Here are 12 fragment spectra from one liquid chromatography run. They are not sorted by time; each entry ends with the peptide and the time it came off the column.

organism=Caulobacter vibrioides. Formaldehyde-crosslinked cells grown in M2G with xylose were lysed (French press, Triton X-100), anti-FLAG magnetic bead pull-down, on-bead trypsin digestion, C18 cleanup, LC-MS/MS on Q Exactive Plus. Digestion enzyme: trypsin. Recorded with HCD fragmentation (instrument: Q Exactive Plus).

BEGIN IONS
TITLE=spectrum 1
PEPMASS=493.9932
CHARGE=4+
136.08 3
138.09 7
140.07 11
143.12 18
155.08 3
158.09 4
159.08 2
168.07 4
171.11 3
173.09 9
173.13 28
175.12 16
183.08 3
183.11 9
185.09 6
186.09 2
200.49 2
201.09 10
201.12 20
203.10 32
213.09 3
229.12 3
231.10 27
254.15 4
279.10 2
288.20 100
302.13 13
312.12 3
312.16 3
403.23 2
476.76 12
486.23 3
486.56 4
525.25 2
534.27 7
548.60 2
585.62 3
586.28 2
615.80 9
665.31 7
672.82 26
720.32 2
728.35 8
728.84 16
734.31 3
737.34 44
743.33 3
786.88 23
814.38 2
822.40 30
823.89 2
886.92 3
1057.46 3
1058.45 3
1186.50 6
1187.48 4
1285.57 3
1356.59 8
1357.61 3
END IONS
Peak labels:
y1 +R	175.12
y2 +L	288.20
y3 +D	403.23
y7 2+	476.76
y8 2+ +D	534.27
y9 2+ +Y	615.80
y10 2+ +N	672.82
y11 2+ +E	737.34
y12 2+ +V	786.88
y13 2+ +A	822.40
y13 3+	548.60
y14 2+ +E	886.92
b2 +VT	201.12
y1-NH3	158.09
y11-H2O 2+	728.35
y11-NH3 2+	728.84
b2-H2O	183.11
b3-H2O	312.16
a2	173.13
int. AV-CO	143.12
int. AV	171.11
int. EA-CO	173.09
int. EA-H2O	183.08
int. EA	201.09
int. TE-CO	203.10
int. TE-H2O	213.09
int. VE	229.12
int. TE	231.10
int. YD	279.10
int. TEA	302.13
imm Y	136.08
Assignment: VTEAVENYDRQHQDLR
Estimated confidence: high
Eluted at 15.5 min

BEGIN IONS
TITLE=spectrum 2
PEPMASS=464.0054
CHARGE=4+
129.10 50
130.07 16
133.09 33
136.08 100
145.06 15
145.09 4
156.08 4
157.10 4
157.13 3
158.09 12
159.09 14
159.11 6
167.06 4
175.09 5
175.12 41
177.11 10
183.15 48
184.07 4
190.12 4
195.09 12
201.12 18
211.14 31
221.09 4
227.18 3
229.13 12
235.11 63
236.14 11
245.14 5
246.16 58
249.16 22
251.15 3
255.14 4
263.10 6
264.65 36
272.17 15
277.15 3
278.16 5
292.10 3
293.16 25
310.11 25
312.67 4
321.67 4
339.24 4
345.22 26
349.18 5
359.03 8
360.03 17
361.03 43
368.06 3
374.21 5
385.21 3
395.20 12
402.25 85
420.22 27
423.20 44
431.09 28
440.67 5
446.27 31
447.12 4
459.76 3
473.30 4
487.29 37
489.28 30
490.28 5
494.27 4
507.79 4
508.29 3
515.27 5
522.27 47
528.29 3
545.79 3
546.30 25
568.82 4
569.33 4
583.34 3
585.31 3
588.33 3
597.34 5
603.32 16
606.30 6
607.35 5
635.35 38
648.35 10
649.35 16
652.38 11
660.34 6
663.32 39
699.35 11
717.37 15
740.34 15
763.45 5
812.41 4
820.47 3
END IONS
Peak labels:
y1 +R	175.12
y2 +A	246.16
y3 +V	345.22
y4 +G	402.25
y5 +S	489.28
y5 2+	245.14
y6 +G	546.30
y7 +G	603.32
y8 +G	660.34
y9 +G	717.37
y12 2+ +PLY	545.79
b2 +HG	195.09
b3 +D	310.11
b4 +I	423.20
b5 +V	522.27
b6 +L	635.35
b7 +K	763.45
b9 2+ +PL	487.29
b10 2+ +Y	568.82
b11 2+ +G	597.34
y1-NH3	158.09
y2-NH3	229.13
y5-H2O 2+	236.14
y6-H2O	528.29
y6-H2O 2+	264.65
y7-H2O	585.31
y7-H2O 2+	293.16
y8-H2O 2+	321.67
y9-H2O	699.35
b3-H2O	292.10
b11-H2O 2+	588.33
a4	395.20
a5	494.27
a6	607.35
int. GV-CO	129.10
int. GS	145.06
int. GV	157.10
int. PL-CO	183.15
int. PL	211.14
int. YG	221.09
int. LY-CO	249.16
int. LY	277.15
int. LKP	339.24
int. PLY	374.21
imm Y	136.08
Assignment: HGDIVLKPLYGGGGSGVAR
Estimated confidence: high
Eluted at 29.8 min

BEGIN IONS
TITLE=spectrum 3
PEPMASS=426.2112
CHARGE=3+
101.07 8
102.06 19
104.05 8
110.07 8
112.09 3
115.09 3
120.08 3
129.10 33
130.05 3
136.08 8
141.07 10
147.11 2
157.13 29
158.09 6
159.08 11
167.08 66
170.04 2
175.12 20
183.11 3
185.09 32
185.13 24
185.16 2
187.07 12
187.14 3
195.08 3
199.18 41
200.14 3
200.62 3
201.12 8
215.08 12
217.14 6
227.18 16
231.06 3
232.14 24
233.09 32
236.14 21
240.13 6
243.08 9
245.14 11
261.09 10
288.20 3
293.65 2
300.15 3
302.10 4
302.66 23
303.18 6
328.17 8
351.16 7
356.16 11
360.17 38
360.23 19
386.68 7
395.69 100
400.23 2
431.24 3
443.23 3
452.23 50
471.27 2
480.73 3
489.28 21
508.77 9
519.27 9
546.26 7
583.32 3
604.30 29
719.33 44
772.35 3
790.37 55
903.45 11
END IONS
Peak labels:
y1 +R	175.12
y2 +G	232.14
y3 +K	360.23
y4 +E	489.28
y4 2+	245.14
y5 +D	604.30
y5 2+	302.66
y6 +D	719.33
y6 2+	360.17
y7 +A	790.37
y7 2+	395.69
y8 +L	903.45
y8 2+	452.23
y9 2+ +I	508.77
b2 +EM	261.09
y1-NH3	158.09
y4-H2O	471.27
y4-H2O 2+	236.14
y5-H2O 2+	293.65
y6-H2O 2+	351.16
y7-H2O	772.35
y7-H2O 2+	386.68
y8-H2O 2+	443.23
b2-H2O	243.08
b3-H2O	356.16
a1	102.06
a2	233.09
int. LA-CO	157.13
int. AD-CO	159.08
int. LA	185.13
int. AD	187.07
int. IL-CO	199.18
int. IL	227.18
int. DD	231.06
int. LAD	300.15
int. ADD	302.10
imm M	104.05
imm R-NH3	112.09
Assignment: EMILADDEKGR
Estimated confidence: high
Eluted at 18.7 min

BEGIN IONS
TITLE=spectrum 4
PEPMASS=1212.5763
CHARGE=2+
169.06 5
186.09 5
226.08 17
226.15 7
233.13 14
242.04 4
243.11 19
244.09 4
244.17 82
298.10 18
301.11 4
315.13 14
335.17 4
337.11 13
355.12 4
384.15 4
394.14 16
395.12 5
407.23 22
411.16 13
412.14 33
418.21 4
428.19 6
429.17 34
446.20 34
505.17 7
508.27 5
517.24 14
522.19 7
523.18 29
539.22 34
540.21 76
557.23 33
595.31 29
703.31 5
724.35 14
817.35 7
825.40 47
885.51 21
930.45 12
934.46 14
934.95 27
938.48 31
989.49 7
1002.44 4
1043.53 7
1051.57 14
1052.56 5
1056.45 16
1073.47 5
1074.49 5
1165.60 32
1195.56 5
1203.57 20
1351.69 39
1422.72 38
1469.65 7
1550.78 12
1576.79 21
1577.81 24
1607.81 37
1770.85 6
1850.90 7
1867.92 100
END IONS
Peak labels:
y2 +PK	244.17
y3 +Y	407.23
y4 +T	508.27
y5 +S	595.31
y6 +E	724.35
y7 +T	825.40
y8 +I	938.48
y9 +I	1051.57
y10 +N	1165.60
y11 +W	1351.69
y12 +A	1422.72
y13 +Q	1550.78
y14 +G	1607.81
y15 +Y	1770.85
y16 +P	1867.92
y16 2+	934.46
b2 +QG	186.09
b3 +E	315.13
b4 +N	429.17
b5 +Q	557.23
b7 +PY	817.35
b10 +GQA	1073.47
y2-H2O	226.15
y16-NH3	1850.90
y17-H2O 2+	989.49
b2-NH3	169.06
b3-NH3	298.10
b4-H2O	411.16
b4-NH3	412.14
b5-H2O	539.22
b5-NH3	540.21
b10-NH3	1056.45
b13-NH3	1469.65
prec-H2O 2+	1203.57
int. EN-H2O	226.08
int. NQ	243.11
int. EN	244.09
int. GEN	301.11
int. QPYG	446.20
int. PYGQA	517.24
y16 2+ isotope	934.95
Assignment: QGENQPYGQAWNIITESTYPK
Estimated confidence: high
Eluted at 57.0 min

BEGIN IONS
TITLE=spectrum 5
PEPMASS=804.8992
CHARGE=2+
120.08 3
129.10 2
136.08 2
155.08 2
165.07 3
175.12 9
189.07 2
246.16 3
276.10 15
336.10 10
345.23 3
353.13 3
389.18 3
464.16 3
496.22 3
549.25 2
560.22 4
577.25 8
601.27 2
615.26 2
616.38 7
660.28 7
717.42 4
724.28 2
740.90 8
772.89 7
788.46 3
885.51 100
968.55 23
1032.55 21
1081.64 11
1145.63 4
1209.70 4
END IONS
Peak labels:
y1 +R	175.12
y2 +A	246.16
y3 +V	345.23
y6 +ASL	616.38
y7 +T	717.42
y8 +A	788.46
y9 +P	885.51
y10 +M(ox)	1032.55
y11 +L	1145.63
b2 +GM	189.07
b3 +M(ox)	336.10
b4 +Q	464.16
b5 +L	577.25
b6 +M(ox)	724.28
y10-CH4SO	968.55
y11-CH4SO	1081.64
y12-CH4SO	1209.70
b5-NH3	560.22
b6-CH4SO	660.28
a5	549.25
int. M(ox)Q	276.10
int. M(ox)QL	389.18
Assignment: GMM(ox)QLM(ox)PATASLVAR
Estimated confidence: fairly high
Also possible: GM(ox)MQLM(ox)PATASLVAR (very low)
These differ only in where the modification sits.
Eluted at 37.6 min

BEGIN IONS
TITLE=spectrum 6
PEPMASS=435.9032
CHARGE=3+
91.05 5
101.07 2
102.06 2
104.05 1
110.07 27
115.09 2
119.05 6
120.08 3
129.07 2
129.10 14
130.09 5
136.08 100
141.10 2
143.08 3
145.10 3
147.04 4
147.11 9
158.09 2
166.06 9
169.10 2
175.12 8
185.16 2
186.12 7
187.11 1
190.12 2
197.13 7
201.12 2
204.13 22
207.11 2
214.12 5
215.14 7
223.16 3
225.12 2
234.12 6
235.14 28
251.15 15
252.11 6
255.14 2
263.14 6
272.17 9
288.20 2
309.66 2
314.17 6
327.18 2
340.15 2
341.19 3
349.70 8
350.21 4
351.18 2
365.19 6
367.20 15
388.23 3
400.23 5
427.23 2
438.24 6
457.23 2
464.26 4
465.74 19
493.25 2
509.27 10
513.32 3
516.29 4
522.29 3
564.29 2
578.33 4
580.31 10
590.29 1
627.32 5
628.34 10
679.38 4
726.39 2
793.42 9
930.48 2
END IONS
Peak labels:
y1 +K	147.11
y2 +G	204.13
y3 +Y	367.20
y4 +A	438.24
y5 +A	509.27
y6 +A	580.31
y7 +V	679.38
y8 +N	793.42
y9 +H	930.48
y9 2+	465.74
y10 2+ +I	522.29
b2 +YV	263.14
b5 +IHN	627.32
b5 2+	314.17
b6 +V	726.39
y1-H2O	129.10
y1-NH3	130.09
y2-H2O	186.12
y2-NH3	187.11
y9-NH3 2+	457.23
a2	235.14
int. AA-CO	115.09
int. AA	143.08
int. NV	214.12
int. IH-CO	223.16
int. IH	251.15
int. HN	252.11
int. HNV	351.18
int. IHN	365.19
int. VIHN	464.26
imm H	110.07
imm Y	136.08
Assignment: YVIHNVAAAYGK
Estimated confidence: high
Eluted at 22.4 min

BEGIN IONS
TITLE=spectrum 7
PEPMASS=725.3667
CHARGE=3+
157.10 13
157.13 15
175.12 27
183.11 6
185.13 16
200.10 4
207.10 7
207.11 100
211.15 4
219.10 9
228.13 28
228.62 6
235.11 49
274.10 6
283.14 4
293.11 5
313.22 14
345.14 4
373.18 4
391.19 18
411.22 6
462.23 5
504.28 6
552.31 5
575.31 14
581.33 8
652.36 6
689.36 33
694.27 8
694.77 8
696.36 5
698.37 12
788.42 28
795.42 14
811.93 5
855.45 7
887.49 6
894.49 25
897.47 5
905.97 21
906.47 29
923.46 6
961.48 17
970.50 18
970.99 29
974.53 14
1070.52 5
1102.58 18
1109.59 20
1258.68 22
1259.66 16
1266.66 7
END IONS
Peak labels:
y1 +R	175.12
y3 +SE	391.19
y4 +L	504.28
y5 +A	575.31
y6 +N	689.36
y7 +V	788.42
y8 +V	887.49
y9 +S	974.53
y11 +GA	1102.58
y13 +GV	1258.68
y14 2+ +H	698.37
y17 2+ +GGL	811.93
y18 2+ +S	855.45
y19 2+ +T	905.97
y20 2+ +E	970.50
b2 +AY	235.11
y20-H2O 2+	961.48
a2	207.11
int. AL-CO	157.13
int. AL	185.13
int. YE	293.11
y19 2+ isotope	906.47
y20 2+ isotope	970.99
Assignment: AYETSGGLHGVGASVVNALSER
Estimated confidence: high
Another precursor seems to contribute: VGAINTELAGLYTK (2+), giving b2 157.10, b3 228.13, y3 411.22, y5 581.33, y6 652.36, y8 894.49, y10 1109.59
Eluted at 45.4 min

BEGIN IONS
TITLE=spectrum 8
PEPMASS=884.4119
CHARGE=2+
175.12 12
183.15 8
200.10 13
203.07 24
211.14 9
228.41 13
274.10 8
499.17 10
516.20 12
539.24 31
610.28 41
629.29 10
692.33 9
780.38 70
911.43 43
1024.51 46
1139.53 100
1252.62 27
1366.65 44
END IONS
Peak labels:
y1 +R	175.12
y4 +GFC(cam)	539.24
y5 +A	610.28
y7 +GL	780.38
y8 +M	911.43
y9 +L	1024.51
y10 +D	1139.53
y11 +I	1252.62
y12 +N	1366.65
b2 +SD	203.07
b3 +A	274.10
b5 +QN	516.20
b6 +I	629.29
b5-NH3	499.17
int. AQ	200.10
Assignment: SDAQNIDLMGLAGFC(cam)R
Estimated confidence: high
Eluted at 59.2 min

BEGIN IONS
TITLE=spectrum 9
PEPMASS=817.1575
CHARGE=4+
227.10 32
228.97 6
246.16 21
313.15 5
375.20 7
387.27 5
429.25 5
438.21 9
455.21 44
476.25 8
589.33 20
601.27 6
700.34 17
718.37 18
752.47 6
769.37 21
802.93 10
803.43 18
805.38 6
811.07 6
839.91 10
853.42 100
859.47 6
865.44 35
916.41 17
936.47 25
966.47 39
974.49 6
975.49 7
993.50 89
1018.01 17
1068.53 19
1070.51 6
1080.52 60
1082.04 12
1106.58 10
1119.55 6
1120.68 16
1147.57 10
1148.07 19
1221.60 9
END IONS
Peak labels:
y2 +AR	246.16
y3 +E	375.20
y4 +T	476.25
y5 +L	589.33
y6 +E	718.37
y7 +F	865.44
y8 +A	936.47
y9 +G	993.50
y10 +I	1106.58
y11 +D	1221.60
b5	438.21
b6 +Y	601.27
b7 +V	700.34
b9 +TD	916.41
b15 2+	769.37
b17 2+ +PA	853.42
b19 2+ +PE	966.47
b21 2+ +LD	1080.52
y9-H2O	975.49
int. PE	227.10
int. PELD	455.21
Assignment: HGSGVYVTDAPRPEAPAPELDIGAFELTEAR
Estimated confidence: high
Eluted at 55.3 min

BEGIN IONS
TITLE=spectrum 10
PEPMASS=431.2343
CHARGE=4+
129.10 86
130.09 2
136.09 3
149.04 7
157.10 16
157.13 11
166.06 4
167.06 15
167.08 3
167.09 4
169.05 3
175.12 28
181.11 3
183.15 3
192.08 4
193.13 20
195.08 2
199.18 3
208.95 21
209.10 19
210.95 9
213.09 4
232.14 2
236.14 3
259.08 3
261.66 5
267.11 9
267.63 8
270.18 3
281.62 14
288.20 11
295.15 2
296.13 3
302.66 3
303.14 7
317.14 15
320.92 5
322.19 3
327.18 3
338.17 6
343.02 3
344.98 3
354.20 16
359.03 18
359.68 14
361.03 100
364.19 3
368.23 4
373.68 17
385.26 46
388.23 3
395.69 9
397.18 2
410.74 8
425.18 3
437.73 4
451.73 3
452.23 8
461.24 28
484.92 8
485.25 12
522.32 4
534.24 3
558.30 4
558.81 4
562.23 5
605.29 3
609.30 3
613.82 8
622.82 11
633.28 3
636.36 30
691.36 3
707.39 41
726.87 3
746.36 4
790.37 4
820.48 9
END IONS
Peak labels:
y1 +R	175.12
y2 +I	288.20
y3 +P	385.26
y3 2+	193.13
y4 +H	522.32
y4 2+	261.66
y6 +GG	636.36
y7 +A	707.39
y7 2+	354.20
y8 +L	820.48
y8 2+	410.74
y11 2+ +TGH	558.30
y12 2+ +E	622.82
y13 2+ +H	691.36
y13 3+	461.24
y14 2+ +A	726.87
y14 3+	484.92
b2 +GV	157.10
b3 +I	270.18
b9 2+	451.73
y3-NH3	368.23
y12-H2O 2+	613.82
a2	129.10
int. AH-CO	181.11
int. AH	209.10
int. HE	267.11
int. TGH	296.13
int. IAH	322.19
int. HETG	425.18
y11 2+ isotope	558.81
Assignment: GVIAHETGHLAGGHPIR
Estimated confidence: high
Eluted at 14.7 min

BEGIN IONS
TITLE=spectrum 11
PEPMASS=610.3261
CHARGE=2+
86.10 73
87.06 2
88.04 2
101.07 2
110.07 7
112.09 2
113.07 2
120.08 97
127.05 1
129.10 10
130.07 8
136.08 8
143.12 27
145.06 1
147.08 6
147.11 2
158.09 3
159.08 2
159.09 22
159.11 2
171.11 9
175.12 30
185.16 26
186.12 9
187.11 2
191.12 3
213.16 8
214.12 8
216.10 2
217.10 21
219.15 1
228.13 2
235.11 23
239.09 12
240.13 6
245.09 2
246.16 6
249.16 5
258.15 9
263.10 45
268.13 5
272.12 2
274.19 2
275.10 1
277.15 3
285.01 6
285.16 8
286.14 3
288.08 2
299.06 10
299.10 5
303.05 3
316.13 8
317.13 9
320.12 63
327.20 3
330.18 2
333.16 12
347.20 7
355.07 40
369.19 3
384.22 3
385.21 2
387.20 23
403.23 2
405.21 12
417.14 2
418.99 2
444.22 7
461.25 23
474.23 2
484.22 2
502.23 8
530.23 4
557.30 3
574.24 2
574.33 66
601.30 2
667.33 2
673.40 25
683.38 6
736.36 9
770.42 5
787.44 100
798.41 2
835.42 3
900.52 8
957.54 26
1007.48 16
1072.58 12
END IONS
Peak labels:
y1 +R	175.12
y2 +A	246.16
y3 +T	347.20
y4 +N	461.25
y5 +I	574.33
y6 +V	673.40
y7 +N	787.44
y8 +I	900.52
y9 +G	957.54
y10 +D	1072.58
b2 +FD	263.10
b3 +G	320.12
y1-NH3	158.09
y3-NH3	330.18
y4-NH3	444.22
y5-NH3	557.30
y7-NH3	770.42
b2-H2O	245.09
a2	235.11
int. GI-CO	143.12
int. GI	171.11
int. VI-CO	185.16
int. NV-CO	186.12
int. VI	213.16
int. NV	214.12
int. NT	216.10
int. IN	228.13
int. GIN	285.16
int. DGI	286.14
int. INV	327.20
int. GINV	384.22
imm L/I	86.10
imm N	87.06
imm D	88.04
imm R-NH3	112.09
imm F	120.08
Assignment: FDGINVINTAR
Estimated confidence: high
Eluted at 38.9 min

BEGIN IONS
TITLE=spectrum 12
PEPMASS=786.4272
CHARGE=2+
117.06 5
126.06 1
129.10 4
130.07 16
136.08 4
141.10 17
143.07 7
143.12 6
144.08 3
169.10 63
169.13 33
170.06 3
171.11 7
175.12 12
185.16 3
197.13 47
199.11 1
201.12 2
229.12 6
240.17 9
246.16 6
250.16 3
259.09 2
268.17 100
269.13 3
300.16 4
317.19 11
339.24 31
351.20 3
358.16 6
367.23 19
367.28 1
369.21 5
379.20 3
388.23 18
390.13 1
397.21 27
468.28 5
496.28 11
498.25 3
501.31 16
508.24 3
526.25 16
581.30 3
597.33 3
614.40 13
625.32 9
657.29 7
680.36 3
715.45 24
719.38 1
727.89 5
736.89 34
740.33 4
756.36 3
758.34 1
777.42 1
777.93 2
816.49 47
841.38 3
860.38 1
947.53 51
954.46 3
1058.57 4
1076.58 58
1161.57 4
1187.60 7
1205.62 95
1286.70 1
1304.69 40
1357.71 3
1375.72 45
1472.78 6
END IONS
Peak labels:
y1 +R	175.12
y2 +A	246.16
y3 +A	317.19
y4 +A	388.23
y5 +L	501.31
y6 +L	614.40
y7 +T	715.45
y8 +T	816.49
y9 +M	947.53
y10 +E	1076.58
y11 +E	1205.62
y12 +V	1304.69
y13 +A	1375.72
y14 +P	1472.78
y14 2+	736.89
b2 +VP	197.13
b3 +A	268.17
b4 +V	367.23
b5 +E	496.28
b6 +E	625.32
b7 +M	756.36
y10-H2O	1058.57
y11-H2O	1187.60
y13-H2O	1357.71
y14-H2O 2+	727.89
b3-H2O	250.16
a2	169.13
a3	240.17
a4	339.24
a5	468.28
a6	597.33
prec-H2O 2+	777.42
int. PA-CO	141.10
int. AV-CO	143.12
int. PA	169.10
int. AV	171.11
int. VE-CO	201.12
int. VE	229.12
int. EE	259.09
int. AVE	300.16
int. VEE	358.16
int. EEM	390.13
int. PAVE	397.21
int. PAVEE	526.25
int. PAVEEM	657.29
Assignment: VPAVEEMTTLLAAAR
Estimated confidence: high
Eluted at 66.0 min